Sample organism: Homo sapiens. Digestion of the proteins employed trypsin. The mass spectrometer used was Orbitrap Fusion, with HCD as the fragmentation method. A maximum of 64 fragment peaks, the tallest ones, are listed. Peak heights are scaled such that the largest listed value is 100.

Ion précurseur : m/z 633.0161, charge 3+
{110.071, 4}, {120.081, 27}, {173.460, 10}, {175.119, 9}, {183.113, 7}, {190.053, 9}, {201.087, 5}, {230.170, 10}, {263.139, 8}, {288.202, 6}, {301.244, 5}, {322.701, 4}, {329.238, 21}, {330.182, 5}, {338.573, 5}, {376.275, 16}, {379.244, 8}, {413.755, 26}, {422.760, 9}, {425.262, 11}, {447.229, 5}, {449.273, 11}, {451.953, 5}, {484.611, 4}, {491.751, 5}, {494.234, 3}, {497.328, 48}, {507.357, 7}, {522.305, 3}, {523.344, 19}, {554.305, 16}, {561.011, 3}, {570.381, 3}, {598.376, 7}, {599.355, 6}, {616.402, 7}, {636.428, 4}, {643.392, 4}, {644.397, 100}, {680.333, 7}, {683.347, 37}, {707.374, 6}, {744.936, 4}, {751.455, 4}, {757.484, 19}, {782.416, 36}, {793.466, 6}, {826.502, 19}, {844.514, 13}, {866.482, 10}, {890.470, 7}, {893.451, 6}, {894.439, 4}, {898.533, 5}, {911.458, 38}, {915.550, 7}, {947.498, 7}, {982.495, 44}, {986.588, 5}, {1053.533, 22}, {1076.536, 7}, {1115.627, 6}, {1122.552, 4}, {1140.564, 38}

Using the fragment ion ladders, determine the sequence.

Taking the precursor at m/z 633.0161 with its charge of 3+, we get a neutral mass of 1896.026 Da.

Series: y; read from: C-terminus; start: water plus a proton (19.018):
y1 175.119: +156.101 = R
y2 288.202: +113.083 = L/I
y3 425.262: +137.060 = H
y4 554.305: +129.043 = E
y5 683.347: +129.042 = E
y6 782.416: +99.069 = V
y7 911.458: +129.042 = E
y8 982.495: +71.037 = A
y9 1053.533: +71.038 = A
y10 1140.564: +87.031 = S
Last y -> MH+ (whole peptide): 756.47 = an unassigned stretch

The b series is read from the N-terminus and starts from a proton (1.007):
b1 329.238: +328.231 = V with the terminal +229.16
b3 497.328: +168.090 = perhaps A + P (order unknown)
b4 644.397: +147.069 = F
b5 757.484: +113.087 = L/I
b6 844.514: +87.030 = S
b7 915.550: +71.036 = A
b8 986.588: +71.038 = A
b9 1115.627: +129.039 = E

That gives [+229.1629]-V<gap 168.090>FLSAAEVEEHLR; these steps do not settle the rest. Read L as L or I.

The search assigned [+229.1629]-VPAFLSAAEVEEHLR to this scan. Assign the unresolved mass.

Gap 168.090 -> PA (168.090)
Calculated mass 1896.031 Da; observed 1896.026 Da.

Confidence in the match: high
Peaks accounted for: 110.071 imm. H | 120.081 imm. F | 175.119 y1 | 201.087 int AE | 230.170 tag ion | 288.202 y2 | 301.244 a1 | 329.238 b1 | 425.262 y3 | 447.229 y7-H2O 2+ | 491.751 y8 2+ | 497.328 b3 | 554.305 y4 | 616.402 a4 | 644.397 b4 | 683.347 y5 | 757.484 b5 | 782.416 y6 | 826.502 b6-H2O | 844.514 b6 | 893.451 y7-H2O | 894.439 y7-NH3 | 911.458 y7 | 915.550 b7 | 982.495 y8 | 986.588 b8 | 1053.533 y9 | 1115.627 b9 | 1122.552 y10-H2O | 1140.564 y10